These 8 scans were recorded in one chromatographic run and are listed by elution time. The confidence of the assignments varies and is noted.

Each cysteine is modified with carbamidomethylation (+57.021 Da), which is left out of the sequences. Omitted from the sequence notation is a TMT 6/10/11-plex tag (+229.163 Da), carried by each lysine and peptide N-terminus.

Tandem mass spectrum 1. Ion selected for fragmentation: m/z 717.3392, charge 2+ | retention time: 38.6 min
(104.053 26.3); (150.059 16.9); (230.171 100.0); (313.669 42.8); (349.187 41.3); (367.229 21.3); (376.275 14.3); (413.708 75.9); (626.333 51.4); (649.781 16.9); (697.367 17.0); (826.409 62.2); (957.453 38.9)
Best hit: HMQAEMVEVM (99%)
Elemental formula: C57[13C]4H101N14[15N]O18S3
Error: -5.4 ppm
Backbone bonds with an ion: 6 of 9
Species: Danio rerio
Neutral mass: 1432.664 Da
Matched peaks: 104.053 M immonium | 150.059 y1 | 230.171 cleaved tag | 367.229 b1 | 413.708 b5^2 | 626.333 b3 | 697.367 b4 | 826.409 b5 | 957.453 b6

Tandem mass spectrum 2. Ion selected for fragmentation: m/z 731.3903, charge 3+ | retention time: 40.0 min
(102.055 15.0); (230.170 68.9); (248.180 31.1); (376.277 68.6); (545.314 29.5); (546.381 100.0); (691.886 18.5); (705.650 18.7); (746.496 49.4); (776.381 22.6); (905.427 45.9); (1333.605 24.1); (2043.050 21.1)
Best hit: TVDCAEAGQGDISIGIK (90%)
Elemental formula: C87[13C]8H160N22[15N]2O32S
Error: -3.2 ppm
Backbone bonds with an ion: 6 of 16
Species: Danio rerio
Neutral mass: 2191.149 Da
Matched peaks: 102.055 E immonium | 230.170 cleaved tag | 376.277 y1 | 545.314 b3 | 546.381 y3 | 746.496 y5 | 776.381 b5 | 905.427 b6

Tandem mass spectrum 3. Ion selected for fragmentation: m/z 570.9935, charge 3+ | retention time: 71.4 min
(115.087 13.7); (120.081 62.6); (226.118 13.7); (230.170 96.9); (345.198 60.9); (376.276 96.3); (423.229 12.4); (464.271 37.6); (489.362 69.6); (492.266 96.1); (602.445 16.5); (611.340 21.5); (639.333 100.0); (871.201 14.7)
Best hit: DFFPQNELIK as its M+2 isotope (99%)
Elemental formula: C75[13C]8H127N15[15N]2O21
Backbone bonds with an ion: 6 of 9
Species: Danio rerio
Neutral mass: 1709.959 Da (M+2 peak)
Matched peaks: 120.081 F immonium | 226.118 PQ internal | 230.170 cleaved tag | 345.198 b1 | 376.276 y1 | 464.271 a2 | 489.362 y2 | 492.266 b2 | 602.445 y3 | 611.340 a3 | 639.333 b3

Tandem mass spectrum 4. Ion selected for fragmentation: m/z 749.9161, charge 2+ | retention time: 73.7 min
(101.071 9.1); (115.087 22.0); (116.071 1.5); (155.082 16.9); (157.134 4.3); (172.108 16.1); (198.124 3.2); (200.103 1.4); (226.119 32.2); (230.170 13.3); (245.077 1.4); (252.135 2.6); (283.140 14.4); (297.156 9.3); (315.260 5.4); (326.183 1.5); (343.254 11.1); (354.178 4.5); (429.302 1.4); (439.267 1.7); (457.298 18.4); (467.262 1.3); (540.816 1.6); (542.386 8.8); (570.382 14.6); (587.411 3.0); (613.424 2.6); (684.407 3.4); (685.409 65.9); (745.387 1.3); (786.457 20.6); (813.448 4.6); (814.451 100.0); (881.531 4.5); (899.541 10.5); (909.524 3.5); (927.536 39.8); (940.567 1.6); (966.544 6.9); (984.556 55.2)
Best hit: LNIDEIGPQALS (99%)
Elemental formula: C63[13C]4H112N15[15N]O22
Error: -4.3 ppm
Backbone bonds with an ion: 7 of 11
Neutral mass: 1497.818 Da
Matched peaks: 101.071 Q immonium | 155.082 GP internal | 172.108 QA-CO internal | 198.124 PQ-CO internal | 200.103 QA internal | 226.119 PQ internal | 230.170 cleaved tag | 245.077 DE internal | 283.140 GPQ internal | 297.156 PQA internal | 315.260 a1 | 343.254 b1 | 354.178 GPQA internal | 429.302 a2 | 457.298 b2 | 542.386 a3 | 570.382 b3 | 685.409 b4 | 786.457 a5 | 814.451 b5 | 899.541 a6 | 909.524 b6-H2O | 927.536 b6 | 966.544 b7-H2O | 984.556 b7

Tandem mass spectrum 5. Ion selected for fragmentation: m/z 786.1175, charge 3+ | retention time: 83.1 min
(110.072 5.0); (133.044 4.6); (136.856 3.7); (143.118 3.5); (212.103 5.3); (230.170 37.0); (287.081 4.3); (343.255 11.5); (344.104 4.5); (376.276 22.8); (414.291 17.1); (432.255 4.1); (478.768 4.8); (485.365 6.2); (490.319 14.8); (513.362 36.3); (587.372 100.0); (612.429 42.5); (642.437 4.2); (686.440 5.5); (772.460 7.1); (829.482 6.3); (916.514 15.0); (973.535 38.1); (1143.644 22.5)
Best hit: IAVVCGSGLGLLADNVPNK as its M+1 isotope (98%)
Elemental formula: C98[13C]8H181N25[15N]2O30S
Backbone bonds with an ion: 13 of 18
Species: Danio rerio
Neutral mass: 2355.331 Da (M+1 peak)
Matched peaks: 133.044 C(cam) immonium | 212.103 PN internal | 230.170 cleaved tag | 343.255 b1 | 376.276 y1 | 414.291 b2 | 485.365 a3 | 490.319 y2 | 513.362 b3 | 587.372 y3 | 612.429 b4 | 686.440 y4 | 772.460 b5 | 829.482 b6 | 916.514 b7 | 973.535 b8 | 1143.644 b10

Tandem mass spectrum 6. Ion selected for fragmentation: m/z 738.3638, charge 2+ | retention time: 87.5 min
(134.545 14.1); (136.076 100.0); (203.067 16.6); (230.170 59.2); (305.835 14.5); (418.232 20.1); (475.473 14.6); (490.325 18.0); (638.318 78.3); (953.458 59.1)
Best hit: GMYGISDEVYL (65%)
Neutral mass: 1474.713 Da
Matched peaks: 136.076 Y immonium | 203.067 SD internal | 230.170 cleaved tag | 418.232 b2 | 638.318 b4 | 953.458 b7

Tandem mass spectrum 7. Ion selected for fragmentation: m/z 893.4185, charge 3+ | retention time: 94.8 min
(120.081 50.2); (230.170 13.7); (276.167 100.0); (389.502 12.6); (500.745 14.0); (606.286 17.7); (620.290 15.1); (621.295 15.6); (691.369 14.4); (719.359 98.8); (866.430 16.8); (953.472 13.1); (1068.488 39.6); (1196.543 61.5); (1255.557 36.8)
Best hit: DSMGVFSDAGLIFESNTAGGTDTR as its M+1 isotope (90%)
Elemental formula: C110[13C]4H178N29[15N]O42S
Backbone bonds with an ion: 8 of 23
Species: Danio rerio
Neutral mass: 2677.234 Da (M+1 peak)
Matched peaks: 120.081 F immonium | 230.170 cleaved tag | 276.167 y2 | 606.286 y6 | 620.290 b4 | 621.295 b4 iso1 | 691.369 a5 | 719.359 b5 | 866.430 b6 | 1068.488 b8 | 1196.543 b10 | 1255.557 y12

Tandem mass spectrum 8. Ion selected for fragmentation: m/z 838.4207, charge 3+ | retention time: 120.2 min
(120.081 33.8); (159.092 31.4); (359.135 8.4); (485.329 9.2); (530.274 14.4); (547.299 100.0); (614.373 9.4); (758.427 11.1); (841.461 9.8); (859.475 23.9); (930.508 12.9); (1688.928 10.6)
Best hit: AIAESGTAFWDGLVMADPFQR as its M+2 isotope (90%)
Elemental formula: C111[13C]4H172N27[15N]O33S
Backbone bonds with an ion: 6 of 20
Species: Danio rerio
Neutral mass: 2512.240 Da (M+2 peak)
Matched peaks: 120.081 F immonium | 159.092 W immonium | 359.135 WDG internal | 485.329 b3 | 530.274 y4-NH3 | 547.299 y4 | 614.373 b4 | 758.427 b6 | 841.461 b7-H2O | 859.475 b7 | 930.508 b8

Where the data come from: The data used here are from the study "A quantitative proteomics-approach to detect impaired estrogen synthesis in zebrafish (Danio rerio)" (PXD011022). In terms of species, the sample is from Danio rerio. Recorded for this sample: material: liver; time: 21 days exposure. The protease here was trypsin. The instrument in this experiment was Q Exactive.